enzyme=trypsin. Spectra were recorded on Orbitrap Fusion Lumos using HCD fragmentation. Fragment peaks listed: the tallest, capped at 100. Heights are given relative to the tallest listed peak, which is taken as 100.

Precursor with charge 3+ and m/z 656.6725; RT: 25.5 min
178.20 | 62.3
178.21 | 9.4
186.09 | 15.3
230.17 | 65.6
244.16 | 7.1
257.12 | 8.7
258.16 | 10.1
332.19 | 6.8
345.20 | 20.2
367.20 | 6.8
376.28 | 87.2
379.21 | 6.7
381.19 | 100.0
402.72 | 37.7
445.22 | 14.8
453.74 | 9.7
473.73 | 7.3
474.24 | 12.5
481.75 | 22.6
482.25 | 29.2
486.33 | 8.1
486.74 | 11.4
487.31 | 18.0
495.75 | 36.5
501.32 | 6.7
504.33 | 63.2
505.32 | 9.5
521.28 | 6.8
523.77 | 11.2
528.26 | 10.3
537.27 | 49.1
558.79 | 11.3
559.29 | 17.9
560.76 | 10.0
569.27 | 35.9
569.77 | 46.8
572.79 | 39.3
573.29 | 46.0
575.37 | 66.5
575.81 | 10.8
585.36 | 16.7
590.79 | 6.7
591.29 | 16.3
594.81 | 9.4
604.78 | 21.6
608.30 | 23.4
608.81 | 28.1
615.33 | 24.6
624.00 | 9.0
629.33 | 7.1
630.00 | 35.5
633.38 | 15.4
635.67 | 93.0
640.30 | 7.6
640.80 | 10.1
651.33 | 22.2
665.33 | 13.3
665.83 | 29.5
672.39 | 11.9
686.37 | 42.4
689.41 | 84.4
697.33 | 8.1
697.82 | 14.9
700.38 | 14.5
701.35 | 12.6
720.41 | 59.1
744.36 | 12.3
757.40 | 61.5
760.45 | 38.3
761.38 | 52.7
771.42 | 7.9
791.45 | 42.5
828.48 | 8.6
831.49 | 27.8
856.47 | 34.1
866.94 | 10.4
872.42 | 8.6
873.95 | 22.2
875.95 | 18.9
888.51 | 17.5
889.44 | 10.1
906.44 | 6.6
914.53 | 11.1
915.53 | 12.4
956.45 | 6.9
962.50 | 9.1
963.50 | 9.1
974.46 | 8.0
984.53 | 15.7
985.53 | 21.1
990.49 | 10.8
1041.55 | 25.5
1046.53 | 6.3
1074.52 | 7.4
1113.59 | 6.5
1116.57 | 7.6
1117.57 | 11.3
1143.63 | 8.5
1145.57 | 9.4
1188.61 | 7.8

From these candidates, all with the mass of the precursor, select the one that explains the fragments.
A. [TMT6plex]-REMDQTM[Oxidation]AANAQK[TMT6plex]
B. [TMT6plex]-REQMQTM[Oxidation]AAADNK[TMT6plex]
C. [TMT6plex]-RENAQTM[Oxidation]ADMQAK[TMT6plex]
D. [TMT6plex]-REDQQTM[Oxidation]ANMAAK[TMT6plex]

The peptide is [TMT6plex]-REMDQTM[Oxidation]AANAQK[TMT6plex] (A). The counts of b and y ions that match are 17 for A, 2 for B, 5 for C and 2 for D.

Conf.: 99%
Annotation: 230.17 intact tag | 257.12 int(AAN) | 258.16 b2²⁺ | 376.28 y1 | 381.19 b4²⁺ | 445.22 b5²⁺ | 486.33 y2-H2O | 486.74 b6-H2O²⁺ | 487.31 y2-NH3 | 495.75 b6²⁺ | 504.33 y2 | 569.27 b7²⁺ | 569.77 b7²⁺+i | 575.37 y3 | 604.78 b8²⁺ | 629.33 b3-NH3 | 640.30 b9²⁺ | 640.80 b9²⁺+i | 672.39 y4-NH3 | 689.41 y4 | 697.33 b10²⁺ | 744.36 b4-NH3 | 760.45 y5 | 761.38 b4 | 831.49 y6 | 872.42 b5-NH3 | 889.44 b5 | 914.53 y7-CH4SO | 915.53 y7-CH4SO+i | 990.49 b6 | 1143.63 y9-CH4SO